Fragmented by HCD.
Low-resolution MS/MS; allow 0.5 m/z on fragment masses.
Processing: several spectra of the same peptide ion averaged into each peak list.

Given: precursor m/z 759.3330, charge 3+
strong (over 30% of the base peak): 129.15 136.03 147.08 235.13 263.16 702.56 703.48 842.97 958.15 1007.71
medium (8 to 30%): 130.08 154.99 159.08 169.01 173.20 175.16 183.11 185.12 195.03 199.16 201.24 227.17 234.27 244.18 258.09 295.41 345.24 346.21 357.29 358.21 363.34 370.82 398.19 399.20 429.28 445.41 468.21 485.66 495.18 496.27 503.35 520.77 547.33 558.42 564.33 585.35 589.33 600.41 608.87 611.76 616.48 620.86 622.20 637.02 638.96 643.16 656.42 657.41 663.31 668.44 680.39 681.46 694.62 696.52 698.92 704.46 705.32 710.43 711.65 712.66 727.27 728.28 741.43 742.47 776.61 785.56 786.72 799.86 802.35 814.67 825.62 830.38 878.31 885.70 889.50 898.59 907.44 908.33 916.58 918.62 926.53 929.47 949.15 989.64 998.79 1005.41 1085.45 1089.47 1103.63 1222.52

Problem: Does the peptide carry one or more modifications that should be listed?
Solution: The answer is yes: carbamidomethylation on C11.

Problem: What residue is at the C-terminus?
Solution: Lysine, i.e. K.

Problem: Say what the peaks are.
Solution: 147.08 y1; 234.27 y2; 363.34 y3; 1085.45 y9; 1222.52 y10; 611.76 y10²⁺; 785.56 y13²⁺; 842.97 y14²⁺; 958.15 y16²⁺; 1007.71 y17²⁺; 263.16 b2; 129.15 y1-H2O; 346.21 y3-NH3; 235.13 a2; 564.33 a5 or y5-NH3; 668.44 y11²⁺ or y6; 907.44 y15²⁺ or y8-H2O; 136.03 Imm-Y

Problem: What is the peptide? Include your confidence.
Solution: VYVTEDFSLHC[Carbamidomethyl]QESSMESK (prob. 0.99)

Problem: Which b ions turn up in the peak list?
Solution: b2.

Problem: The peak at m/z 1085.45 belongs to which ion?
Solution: The identity of the m/z 1085.45 peak is y9: the last 9 residues (CQESSMESK), charge 1+.

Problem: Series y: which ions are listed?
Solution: y1, y2, y3, y9, y10, y13, y14, y16 and y17.